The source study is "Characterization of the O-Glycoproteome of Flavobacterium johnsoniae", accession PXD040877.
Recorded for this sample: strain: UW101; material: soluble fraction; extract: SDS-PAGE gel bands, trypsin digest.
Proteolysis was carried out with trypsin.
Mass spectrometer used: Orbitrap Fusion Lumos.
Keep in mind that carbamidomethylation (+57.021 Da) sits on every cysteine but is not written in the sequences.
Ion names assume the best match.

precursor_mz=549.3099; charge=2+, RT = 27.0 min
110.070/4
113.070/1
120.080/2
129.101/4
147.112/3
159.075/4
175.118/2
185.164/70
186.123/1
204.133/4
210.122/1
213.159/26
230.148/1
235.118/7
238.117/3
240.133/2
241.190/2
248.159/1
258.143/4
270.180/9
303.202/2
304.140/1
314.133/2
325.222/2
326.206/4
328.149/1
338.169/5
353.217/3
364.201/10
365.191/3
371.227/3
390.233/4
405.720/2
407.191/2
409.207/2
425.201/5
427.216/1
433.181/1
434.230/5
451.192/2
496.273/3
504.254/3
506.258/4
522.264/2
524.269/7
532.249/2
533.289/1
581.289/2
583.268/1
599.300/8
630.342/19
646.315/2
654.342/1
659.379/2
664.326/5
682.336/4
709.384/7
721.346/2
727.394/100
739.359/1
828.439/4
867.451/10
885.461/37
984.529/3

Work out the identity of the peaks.
y1 +K at 147.112 | y2 +G at 204.133 | y3 +V at 303.202 | y4 +S at 390.233 | y5 +E[+14.0157] at 533.289 | y6 +P at 630.342 | y7 +P at 727.394 | y7^2 at 364.201 | y8 +T at 828.439 | y9 +G at 885.461 | y10 +V at 984.529 | b2 +LV at 213.159 | b3 +G at 270.180 | b4 +T at 371.227 | y1-H2O at 129.101 | y2-H2O at 186.123 | y5-H2O^2 at 258.143 | y7-H2O at 709.384 | y8-H2O^2 at 405.720 | y9-H2O at 867.451 | y9-H2O^2 at 434.230 | b4-H2O at 353.217 | a2 at 185.164 | int. GT at 159.075 | int. PE[+14.0157]S at 328.149 | int. PPE[+14.0157] at 338.169 | int. PPE[+14.0157]S at 425.201 | int. PE[+14.0157]SV at 427.216 | int. PPE[+14.0157]SV at 524.269 | int. PPE[+14.0157]SVG at 581.289

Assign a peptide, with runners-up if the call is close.
LVGTPPE[+14.0157]SVGK - very likely